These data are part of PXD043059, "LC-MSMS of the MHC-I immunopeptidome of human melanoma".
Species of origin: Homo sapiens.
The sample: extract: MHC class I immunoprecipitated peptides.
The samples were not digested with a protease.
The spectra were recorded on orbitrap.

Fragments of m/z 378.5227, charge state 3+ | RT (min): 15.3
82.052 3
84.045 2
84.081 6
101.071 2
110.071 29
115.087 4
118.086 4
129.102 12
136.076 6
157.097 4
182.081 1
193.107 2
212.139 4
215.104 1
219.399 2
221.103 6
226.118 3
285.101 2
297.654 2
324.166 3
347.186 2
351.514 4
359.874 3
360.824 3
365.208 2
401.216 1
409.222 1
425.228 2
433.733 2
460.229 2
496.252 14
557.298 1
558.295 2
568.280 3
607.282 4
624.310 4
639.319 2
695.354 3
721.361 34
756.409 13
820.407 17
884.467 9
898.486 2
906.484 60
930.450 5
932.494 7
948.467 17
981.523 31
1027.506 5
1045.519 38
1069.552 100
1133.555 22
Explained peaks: y_1 +Y (182.08) | y_3 +RA (409.22) | y_4 +S (496.25) | y_5 +Q (624.31) | y_6 +P (721.36) | y_7 2+ +K (425.23) | b_2 +HM(+15.99) (285.10) | y_5-NH3 (607.28) | y_8-CH4SO (932.49) | b_2-CH4SO (221.10) | precursor (1133.56) | imm. Q-NH3 (84.05) | imm. K-NH3 (84.08) | imm. Q (101.07) | imm. H (110.07) | imm. Y (136.08)
Candidates: {"HM(+15.99)KPQSRAY": "high, 99%"}
PTMs: oxidation on M2
Chemical formula: C48H76N16O14S
Calculated mass: 1132.5448 Da
Error: +1.3 ppm
Backbone bonds with an ion: 6 of 8
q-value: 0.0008
Organism: Homo sapiens
Stretches of unproven order: H1-M2, R7-A8